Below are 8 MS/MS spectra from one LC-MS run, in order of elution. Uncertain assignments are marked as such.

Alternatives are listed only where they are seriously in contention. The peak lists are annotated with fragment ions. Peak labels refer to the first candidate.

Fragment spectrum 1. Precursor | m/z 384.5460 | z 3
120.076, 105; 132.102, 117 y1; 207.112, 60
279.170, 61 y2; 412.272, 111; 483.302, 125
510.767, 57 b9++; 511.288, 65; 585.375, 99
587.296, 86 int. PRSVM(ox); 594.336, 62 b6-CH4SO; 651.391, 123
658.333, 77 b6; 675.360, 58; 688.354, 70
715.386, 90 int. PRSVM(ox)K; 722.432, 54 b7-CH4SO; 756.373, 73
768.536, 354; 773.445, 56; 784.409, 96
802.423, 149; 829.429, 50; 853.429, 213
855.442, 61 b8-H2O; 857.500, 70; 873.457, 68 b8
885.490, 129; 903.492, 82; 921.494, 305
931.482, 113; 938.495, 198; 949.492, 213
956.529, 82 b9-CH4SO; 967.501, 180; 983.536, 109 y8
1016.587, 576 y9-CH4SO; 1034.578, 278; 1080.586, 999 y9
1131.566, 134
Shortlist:
1. APRSVM(ox)KSFI, probability 0.90
Chemical formula: C51H86N14O14S | Theoretical neutral mass: 1150.6169 Da | Precursor error: -0.6 ppm | Matched intensity: 42% | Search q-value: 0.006 | Source protein: Inner centromere protein (INCENP, Q9NQS7)

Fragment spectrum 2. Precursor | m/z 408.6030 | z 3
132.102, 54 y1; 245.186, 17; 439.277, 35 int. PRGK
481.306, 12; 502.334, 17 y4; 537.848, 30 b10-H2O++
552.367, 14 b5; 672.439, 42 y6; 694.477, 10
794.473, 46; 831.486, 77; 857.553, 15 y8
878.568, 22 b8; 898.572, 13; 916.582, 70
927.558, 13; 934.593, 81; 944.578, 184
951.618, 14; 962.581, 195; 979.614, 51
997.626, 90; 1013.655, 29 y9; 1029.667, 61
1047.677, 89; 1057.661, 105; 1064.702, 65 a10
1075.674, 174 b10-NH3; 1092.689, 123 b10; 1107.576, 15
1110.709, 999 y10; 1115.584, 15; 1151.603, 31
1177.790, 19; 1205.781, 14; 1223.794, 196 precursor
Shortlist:
1. LPRGKGIRLTI, probability 0.98
Chemical formula: C55H102N18O13 | Theoretical neutral mass: 1222.7874 Da | Precursor error: -0.2 ppm | Matched intensity: 60% | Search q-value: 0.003

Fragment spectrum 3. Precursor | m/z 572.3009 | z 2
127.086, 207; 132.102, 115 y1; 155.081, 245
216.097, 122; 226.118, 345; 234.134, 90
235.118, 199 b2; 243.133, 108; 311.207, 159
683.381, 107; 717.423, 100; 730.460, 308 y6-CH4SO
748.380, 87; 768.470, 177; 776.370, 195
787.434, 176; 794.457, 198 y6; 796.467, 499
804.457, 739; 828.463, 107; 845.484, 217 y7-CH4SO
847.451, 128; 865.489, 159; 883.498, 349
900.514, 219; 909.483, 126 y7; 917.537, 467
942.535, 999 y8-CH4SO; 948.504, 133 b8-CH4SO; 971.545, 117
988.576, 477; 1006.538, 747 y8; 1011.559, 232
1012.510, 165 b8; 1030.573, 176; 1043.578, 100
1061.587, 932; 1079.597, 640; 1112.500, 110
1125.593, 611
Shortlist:
1. HPDFRM(ox)IVL, probability 0.90
Chemical formula: C52H82N14O13S | Theoretical neutral mass: 1142.5907 Da | Precursor error: -3.0 ppm | Matched intensity: 28% | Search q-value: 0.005 | Source protein: von Willebrand factor A domain-containing protein 8 (VWA8, A3KMH1)

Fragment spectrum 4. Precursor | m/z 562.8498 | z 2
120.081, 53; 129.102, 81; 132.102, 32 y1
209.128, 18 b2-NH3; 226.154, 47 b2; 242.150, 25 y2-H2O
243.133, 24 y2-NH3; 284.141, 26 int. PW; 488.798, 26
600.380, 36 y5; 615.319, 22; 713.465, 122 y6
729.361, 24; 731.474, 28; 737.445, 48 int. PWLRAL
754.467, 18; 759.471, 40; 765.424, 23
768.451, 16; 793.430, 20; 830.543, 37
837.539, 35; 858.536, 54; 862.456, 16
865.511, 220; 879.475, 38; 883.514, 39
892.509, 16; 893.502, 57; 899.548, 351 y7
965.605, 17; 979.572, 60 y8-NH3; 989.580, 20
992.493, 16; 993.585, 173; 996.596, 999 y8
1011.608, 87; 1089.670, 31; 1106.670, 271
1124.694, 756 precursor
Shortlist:
1. KPWLRALQL, probability 0.98
Chemical formula: C54H89N15O11 | Theoretical neutral mass: 1123.6866 Da | Precursor error: -1.4 ppm | Matched intensity: 63% | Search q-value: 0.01 | Source protein: Angiopoietin-related protein 6 (ANGPTL6, Q8NI99)

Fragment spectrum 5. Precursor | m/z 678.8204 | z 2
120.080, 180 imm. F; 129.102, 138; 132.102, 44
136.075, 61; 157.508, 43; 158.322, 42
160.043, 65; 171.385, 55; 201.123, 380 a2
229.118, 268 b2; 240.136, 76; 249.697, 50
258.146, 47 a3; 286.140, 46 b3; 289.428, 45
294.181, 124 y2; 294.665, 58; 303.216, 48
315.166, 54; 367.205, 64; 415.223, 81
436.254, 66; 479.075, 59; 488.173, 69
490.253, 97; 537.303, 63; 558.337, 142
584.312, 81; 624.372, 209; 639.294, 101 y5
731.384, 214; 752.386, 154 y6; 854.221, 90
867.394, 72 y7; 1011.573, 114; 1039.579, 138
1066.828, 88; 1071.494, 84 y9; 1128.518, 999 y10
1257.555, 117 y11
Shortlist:
1. VEGGFDLSEEKF, probability 0.98
Chemical formula: C61H89N13O22 | Theoretical neutral mass: 1355.6245 Da | Precursor error: +1.3 ppm | Matched intensity: 52% | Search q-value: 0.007 | Source protein: Ubiquitin carboxyl-terminal hydrolase 5 (USP5, P45974)

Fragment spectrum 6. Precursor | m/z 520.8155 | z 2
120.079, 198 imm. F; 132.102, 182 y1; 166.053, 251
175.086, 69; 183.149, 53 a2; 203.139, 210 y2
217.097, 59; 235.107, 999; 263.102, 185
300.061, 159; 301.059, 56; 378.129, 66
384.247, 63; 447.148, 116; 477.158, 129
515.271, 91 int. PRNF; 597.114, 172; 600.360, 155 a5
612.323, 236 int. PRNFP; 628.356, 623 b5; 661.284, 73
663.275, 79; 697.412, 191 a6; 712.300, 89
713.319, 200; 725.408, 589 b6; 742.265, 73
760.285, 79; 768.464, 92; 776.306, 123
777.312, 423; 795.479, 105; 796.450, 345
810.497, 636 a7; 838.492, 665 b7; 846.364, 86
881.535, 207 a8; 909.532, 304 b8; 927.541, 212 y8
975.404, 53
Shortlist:
1. IPRNFPLAL, probability 0.95
Chemical formula: C50H81N13O11 | Theoretical neutral mass: 1039.6179 Da | Precursor error: -1.3 ppm | Matched intensity: 52% | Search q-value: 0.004 | Source protein: Arginine-hydroxylase NDUFAF5, mitochondrial (NDUFAF5, Q5TEU4)

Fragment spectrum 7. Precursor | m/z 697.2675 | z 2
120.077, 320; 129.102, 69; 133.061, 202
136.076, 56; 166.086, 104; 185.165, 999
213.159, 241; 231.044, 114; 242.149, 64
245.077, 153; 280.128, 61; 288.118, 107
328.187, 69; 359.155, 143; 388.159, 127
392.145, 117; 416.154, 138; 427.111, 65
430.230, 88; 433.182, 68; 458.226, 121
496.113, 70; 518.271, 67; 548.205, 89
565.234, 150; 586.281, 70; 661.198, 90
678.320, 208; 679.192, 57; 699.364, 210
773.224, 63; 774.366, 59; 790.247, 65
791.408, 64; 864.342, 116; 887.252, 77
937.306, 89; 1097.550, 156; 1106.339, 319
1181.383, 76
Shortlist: unidentified

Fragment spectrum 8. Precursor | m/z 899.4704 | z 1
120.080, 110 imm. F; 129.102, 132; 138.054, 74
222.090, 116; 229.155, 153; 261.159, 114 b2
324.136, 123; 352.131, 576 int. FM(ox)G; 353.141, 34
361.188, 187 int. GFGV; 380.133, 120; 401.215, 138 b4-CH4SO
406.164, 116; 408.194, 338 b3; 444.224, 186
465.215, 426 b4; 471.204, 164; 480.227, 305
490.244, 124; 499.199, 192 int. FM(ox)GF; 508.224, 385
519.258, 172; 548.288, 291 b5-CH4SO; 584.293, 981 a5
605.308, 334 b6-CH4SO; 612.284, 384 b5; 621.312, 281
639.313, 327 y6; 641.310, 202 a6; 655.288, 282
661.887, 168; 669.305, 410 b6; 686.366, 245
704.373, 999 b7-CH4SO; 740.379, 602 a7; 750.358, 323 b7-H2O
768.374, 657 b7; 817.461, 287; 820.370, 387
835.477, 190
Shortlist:
1. LFM(ox)GFGVL, probability 0.95
Chemical formula: C44H66N8O10S | Theoretical neutral mass: 898.4623 Da | Precursor error: +1.0 ppm | Matched intensity: 65% | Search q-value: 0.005 | Source protein: Dolichyl-diphosphooligosaccharide--protein glycosyltransferase subunit TMEM258 (TMEM258, P61165)

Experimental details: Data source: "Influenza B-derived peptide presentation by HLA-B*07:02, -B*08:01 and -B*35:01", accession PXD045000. Sample organism: Homo sapiens. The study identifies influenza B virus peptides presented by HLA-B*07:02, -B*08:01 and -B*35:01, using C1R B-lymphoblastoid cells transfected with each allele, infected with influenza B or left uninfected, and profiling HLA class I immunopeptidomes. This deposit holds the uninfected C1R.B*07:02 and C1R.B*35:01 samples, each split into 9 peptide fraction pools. No protease was used to prepare these peptides. Spectrometer: Q Exactive.